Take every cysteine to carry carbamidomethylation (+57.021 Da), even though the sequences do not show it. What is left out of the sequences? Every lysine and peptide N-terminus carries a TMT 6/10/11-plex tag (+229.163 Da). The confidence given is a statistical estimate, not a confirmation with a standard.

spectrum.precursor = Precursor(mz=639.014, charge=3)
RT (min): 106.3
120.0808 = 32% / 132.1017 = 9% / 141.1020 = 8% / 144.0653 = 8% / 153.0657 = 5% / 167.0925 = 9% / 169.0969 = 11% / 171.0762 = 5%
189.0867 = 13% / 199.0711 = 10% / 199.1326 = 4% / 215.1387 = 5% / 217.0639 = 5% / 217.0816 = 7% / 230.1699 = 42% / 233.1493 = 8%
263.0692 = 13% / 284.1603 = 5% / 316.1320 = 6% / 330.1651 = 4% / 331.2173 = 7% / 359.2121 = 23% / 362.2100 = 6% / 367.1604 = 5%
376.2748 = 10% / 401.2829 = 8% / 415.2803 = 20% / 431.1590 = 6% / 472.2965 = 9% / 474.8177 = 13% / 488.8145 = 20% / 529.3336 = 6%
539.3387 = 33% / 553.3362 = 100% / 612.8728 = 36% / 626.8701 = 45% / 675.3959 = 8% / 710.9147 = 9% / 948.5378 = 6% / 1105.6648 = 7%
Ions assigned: 120.0808 [F immonium], 132.1017 [y1], 141.1020 [internal-PA-CO], 169.0969 [internal-PA], 189.0867 [internal-DT-CO], 199.0711 [internal-DT-H2O], 215.1387 [y2-H2O], 217.0816 [internal-DT], 230.1699 [whole tag], 233.1493 [y2], 263.0692 [internal-M[Oxidation]D], 316.1320 [internal-PAM[Oxidation]], 330.1651 [y3-H2O], 331.2173 [a1], 359.2121 [b1], 415.2803 [b3²⁺], 431.1590 [internal-PAM[Oxidation]D], 472.2965 [b2], 488.8145 [b4²⁺], 553.3362 [b5²⁺], 626.8701 [b6²⁺], 675.3959 [b7²⁺], 710.9147 [b8²⁺], 1105.6648 [b5]
Possible sequences: {"EIKFEFPAM[Oxidation]DTL": "almost certain"}
Elemental formula: C83[13C]8H141N15[15N]2O25S
Monoisotopic mass: 1914.0214 Da
Bonds covered: 10 of 11
Measured neutral mass: 1914.020 Da
Stretches of unproven order: M9-D10

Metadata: Protein digestion was performed with trypsin. Mass spectrometer: Q Exactive. Fragmentation method: HCD.